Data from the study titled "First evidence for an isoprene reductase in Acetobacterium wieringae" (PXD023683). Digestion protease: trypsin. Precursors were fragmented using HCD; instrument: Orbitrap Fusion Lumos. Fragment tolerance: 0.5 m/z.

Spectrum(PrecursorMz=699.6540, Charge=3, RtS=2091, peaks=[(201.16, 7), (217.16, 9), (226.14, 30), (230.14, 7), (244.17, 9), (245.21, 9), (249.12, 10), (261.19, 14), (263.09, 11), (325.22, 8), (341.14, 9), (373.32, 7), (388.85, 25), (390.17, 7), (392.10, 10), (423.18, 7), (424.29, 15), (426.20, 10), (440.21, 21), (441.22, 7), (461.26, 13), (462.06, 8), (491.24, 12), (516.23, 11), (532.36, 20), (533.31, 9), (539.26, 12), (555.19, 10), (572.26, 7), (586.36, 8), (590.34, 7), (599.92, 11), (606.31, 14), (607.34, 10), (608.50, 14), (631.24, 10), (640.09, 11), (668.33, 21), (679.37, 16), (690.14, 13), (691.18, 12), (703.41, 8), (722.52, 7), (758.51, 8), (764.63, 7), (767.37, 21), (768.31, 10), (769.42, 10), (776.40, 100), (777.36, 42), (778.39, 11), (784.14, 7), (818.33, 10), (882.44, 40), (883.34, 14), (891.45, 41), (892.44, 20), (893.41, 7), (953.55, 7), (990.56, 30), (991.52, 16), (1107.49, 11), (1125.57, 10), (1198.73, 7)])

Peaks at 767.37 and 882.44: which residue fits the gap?
Between the peaks lies a gap of 115.07, matching aspartate (D), for which the residue mass is 115.03.

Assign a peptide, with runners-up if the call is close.
LYM[+15.9949]DEVDPQVDPFAAENK
Chance of being right: 99%

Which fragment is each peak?
y2-NH3+ = 244.17, a2+ = 249.12, y2+ = 261.19, y3-NH3+ = 373.32, y7++ = 388.85, y3+ = 390.17, b3+ = 424.29, y4+ = 461.26, y5+ = 532.36, y5+ 13C = 533.31, b4+ = 539.26, y11++ = 608.50, b5+ = 668.33, y6+ = 679.37, y7-H2O+ = 758.51, b6+ = 767.37, b6+ 13C = 768.31, y7+ = 776.40, y7+ 13C = 777.36, b7+ = 882.44, b7+ 13C = 883.34, y8+ = 891.45, y8+ 13C = 892.44, y9+ = 990.56, y9+ 13C = 991.52, b9+ = 1107.49

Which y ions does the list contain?
y2, y3, y4, y5, y6, y7, y8, y9 and y11.

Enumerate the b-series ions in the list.
b3, b4, b5, b6, b7 and b9.